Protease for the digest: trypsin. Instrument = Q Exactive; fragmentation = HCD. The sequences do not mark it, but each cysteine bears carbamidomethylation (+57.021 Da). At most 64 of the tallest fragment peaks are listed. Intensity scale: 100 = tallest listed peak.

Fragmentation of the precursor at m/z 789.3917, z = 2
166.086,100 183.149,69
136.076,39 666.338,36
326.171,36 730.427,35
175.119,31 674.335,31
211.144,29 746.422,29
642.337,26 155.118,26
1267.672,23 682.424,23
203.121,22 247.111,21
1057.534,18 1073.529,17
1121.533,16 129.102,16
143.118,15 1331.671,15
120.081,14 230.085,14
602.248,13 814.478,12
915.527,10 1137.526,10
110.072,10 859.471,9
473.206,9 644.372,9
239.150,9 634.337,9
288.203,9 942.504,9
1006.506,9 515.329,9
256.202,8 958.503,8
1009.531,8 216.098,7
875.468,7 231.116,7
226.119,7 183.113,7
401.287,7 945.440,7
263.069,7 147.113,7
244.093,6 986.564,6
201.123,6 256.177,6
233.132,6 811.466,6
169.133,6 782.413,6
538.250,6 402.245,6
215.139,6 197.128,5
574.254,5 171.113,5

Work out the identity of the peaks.
666.338: y11²⁺, 730.427: y6, 175.119: y1, 1267.672: y11-CH4SO, 247.111: b2, 1057.534: y9-CH4SO, 1121.533: y9, 1331.671: y11, 859.471: y7, 634.337: y11-CH4SO²⁺, 288.203: y2, 942.504: y8-CH4SO, 1006.506: y8, 183.113: b2-CH4SO, 401.287: y3

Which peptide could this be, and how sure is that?
VM(ox)PLDM(ox)EPTMLLR [strong]

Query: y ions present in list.
y1, y2, y3, y6, y7, y8, y9 and y11.